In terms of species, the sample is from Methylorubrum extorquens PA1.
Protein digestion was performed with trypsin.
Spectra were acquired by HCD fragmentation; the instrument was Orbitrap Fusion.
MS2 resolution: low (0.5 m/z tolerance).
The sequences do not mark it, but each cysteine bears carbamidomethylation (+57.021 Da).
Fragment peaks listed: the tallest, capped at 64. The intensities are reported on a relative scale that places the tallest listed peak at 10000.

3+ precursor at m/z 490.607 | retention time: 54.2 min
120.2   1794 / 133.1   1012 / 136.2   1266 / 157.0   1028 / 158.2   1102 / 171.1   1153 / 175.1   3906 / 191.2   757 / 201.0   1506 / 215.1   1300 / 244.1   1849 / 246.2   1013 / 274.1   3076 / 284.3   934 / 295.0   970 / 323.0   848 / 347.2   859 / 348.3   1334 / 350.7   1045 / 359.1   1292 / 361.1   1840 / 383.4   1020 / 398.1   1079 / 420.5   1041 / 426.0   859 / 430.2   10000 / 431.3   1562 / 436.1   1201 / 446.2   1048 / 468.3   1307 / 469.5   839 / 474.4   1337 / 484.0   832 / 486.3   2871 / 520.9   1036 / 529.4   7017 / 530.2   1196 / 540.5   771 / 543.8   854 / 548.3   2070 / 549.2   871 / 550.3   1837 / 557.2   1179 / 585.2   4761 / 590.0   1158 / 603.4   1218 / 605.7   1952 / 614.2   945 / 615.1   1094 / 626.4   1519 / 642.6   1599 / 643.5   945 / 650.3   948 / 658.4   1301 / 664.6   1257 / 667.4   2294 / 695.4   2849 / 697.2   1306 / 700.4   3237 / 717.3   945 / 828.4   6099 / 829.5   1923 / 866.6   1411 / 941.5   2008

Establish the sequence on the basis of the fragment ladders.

Given a precursor m/z of 490.607 and a charge of 3+, the neutral mass equals 1468.799 Da.

y series (read from the C-terminus; start 19.018, water plus a proton):
y1 175.1: +156.1 = R
y2 246.2: +71.1 = A
y3 359.1: +112.9 = L/I
y4 430.2: +71.1 = A
y5 529.4: +99.2 = V
y6 642.6: +113.2 = L/I
Gap from the last y ion to MH+: 827.2 = a gap of unknown composition

The b ions, taken from the N-terminus, build up from a proton (1.007):
b? 486.3: +485.3 = a gap of unknown composition
b? 585.2: +98.9 = V
b? 700.4: +115.2 = D
b? 828.4: +128.0 = K/Q
b? 941.5: +113.1 = L/I

Result: [485.3 Da]VD(K/Q)LVALAR, incomplete where a mass is shown. L = Leu or Ile.

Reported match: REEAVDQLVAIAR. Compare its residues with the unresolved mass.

- REEA: calculated 485.223, observed 485.3
Whole peptide: calculated 1468.800 Da, measured 1468.799.

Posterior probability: 99%
Assigned peaks: y4+ 430.2, y5+ 529.4, b7+ 828.4, b5+ 585.2, y1+ 175.1, b6+ 700.4, b4+ 486.3, b8+ 941.5, b7+ M+1 829.5, y6+ 642.6, y4+ M+1 431.3, b4-H2O+ 468.3, y3+ 359.1, y5+ M+1 530.2, b6++ 350.7, b9++ 520.9, y2+ 246.2